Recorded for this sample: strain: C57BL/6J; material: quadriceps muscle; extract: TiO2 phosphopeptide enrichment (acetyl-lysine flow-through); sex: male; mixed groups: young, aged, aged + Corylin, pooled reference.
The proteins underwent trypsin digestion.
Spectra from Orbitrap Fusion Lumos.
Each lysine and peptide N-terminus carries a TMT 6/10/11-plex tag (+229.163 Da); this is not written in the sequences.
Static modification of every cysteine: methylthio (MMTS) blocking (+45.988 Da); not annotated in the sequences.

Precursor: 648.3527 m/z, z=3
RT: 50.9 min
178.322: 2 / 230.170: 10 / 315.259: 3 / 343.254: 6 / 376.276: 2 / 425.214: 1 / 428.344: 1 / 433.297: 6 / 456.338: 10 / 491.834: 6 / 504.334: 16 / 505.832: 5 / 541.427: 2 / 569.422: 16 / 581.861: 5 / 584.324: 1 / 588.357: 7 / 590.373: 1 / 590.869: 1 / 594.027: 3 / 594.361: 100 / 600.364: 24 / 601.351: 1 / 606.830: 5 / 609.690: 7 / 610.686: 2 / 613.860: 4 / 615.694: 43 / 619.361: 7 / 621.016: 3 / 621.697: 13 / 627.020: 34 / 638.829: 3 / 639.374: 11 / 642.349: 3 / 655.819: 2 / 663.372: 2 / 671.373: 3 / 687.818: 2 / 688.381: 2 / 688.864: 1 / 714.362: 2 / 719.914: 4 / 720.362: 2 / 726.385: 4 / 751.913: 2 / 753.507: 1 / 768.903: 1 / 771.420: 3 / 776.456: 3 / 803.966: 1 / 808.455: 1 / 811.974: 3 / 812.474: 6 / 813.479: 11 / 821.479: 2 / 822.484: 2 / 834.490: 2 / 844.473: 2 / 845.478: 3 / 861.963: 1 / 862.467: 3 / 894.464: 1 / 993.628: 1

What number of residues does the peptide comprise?
13 residues long.

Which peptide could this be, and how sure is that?
- LLIPSTRM[+15.9949]S[+79.9663]DAGK	confident

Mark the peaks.
whole tag = 230.170; a_1 = 315.259; b_1 = 343.254; y_1 = 376.276; a_2 = 428.344; y_2 = 433.297; b_2 = 456.338; y_3 = 504.334; b_7++ = 505.832; a_3 = 541.427; b_3 = 569.422; y_4-H2O = 601.351; b_9-H3PO4++ = 613.860; p-H3PO4+++ = 615.694; y_4 = 619.361; p-CH4SO+++ = 627.020; y_10-H3PO4++ = 638.829; p-H2O+++ = 642.349; y_10-CH4SO++ = 655.819; b_10-H3PO4++ = 671.373; y_10++ = 687.818; y_5-H3PO4 = 688.381; b_10++ = 720.362; y_12-H3PO4++ = 751.913; b_5 = 753.507; b_7-NH3 = 993.628